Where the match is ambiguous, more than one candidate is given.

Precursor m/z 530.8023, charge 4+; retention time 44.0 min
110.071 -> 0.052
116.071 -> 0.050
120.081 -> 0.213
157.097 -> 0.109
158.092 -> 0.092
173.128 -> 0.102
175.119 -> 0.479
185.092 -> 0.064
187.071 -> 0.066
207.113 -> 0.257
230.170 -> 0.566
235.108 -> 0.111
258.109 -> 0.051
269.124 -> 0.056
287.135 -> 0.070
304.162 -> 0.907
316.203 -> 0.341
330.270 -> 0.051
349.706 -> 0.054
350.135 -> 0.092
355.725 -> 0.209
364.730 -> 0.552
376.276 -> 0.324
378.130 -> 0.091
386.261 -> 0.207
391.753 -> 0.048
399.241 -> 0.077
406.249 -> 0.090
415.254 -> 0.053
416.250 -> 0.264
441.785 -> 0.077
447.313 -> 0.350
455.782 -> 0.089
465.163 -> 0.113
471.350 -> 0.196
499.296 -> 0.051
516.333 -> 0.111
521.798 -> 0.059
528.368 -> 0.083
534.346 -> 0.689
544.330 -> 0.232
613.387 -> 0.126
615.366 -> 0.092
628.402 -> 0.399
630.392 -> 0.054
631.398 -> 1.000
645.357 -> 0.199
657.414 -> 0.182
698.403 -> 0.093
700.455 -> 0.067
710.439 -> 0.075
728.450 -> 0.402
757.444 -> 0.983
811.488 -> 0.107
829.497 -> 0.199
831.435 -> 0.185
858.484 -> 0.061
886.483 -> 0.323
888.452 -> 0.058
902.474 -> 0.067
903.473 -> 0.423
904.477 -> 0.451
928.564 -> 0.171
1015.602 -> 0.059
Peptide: LK[TMT6plex]GEATVSFDDPPSAK[TMT6plex] - very likely
Mods: a TMT 6/10/11-plex tag on K2 and a TMT 6/10/11-plex tag on K16
Formula: C89[13C]8H156N20[15N]2O30
Intensity explained: 56%
Cleavages seen: 11 of 15
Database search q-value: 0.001
Source protein: RNA-binding protein FUS (FUS, P35637)
Residues: 333-348
Organism: Homo sapiens
Fragment matches:
120.081	immonium F
157.097	int PS-CO
185.092	int PS
187.071	int GE
207.113	int SF-CO
230.170	cleaved tag
235.108	int SF
258.109	int GEA
316.203	y4++
350.135	int SFD
355.725	b5-H2O++
364.730	b5++
376.276	y1+
378.130	int FDD
406.249	b6-H2O++
415.254	b6++
447.313	y2+
455.782	b7-H2O++
465.163	int SFDD
471.350	b2+
499.296	b8-H2O++
516.333	y3-H2O+
528.368	b3+
534.346	y3+
544.330	int K[TMT6plex]GE
613.387	y4-H2O+
615.366	int K[TMT6plex]GEA
631.398	y4+
657.414	b4+
700.455	a5+
710.439	b5-H2O+
728.450	b5+
811.488	b6-H2O+
829.497	b6+
928.564	b7+
1015.602	b8+

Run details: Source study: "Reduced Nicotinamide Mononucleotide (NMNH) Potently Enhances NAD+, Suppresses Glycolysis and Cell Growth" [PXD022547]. Taxonomy: Homo sapiens. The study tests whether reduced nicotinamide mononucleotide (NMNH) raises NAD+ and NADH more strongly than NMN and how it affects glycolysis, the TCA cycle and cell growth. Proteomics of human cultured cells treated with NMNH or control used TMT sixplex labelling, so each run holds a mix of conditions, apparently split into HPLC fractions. Sample details: material: cultured cells. Peptides were generated by digestion with trypsin. Spectra from Orbitrap Fusion Lumos, fragmentation method HCD.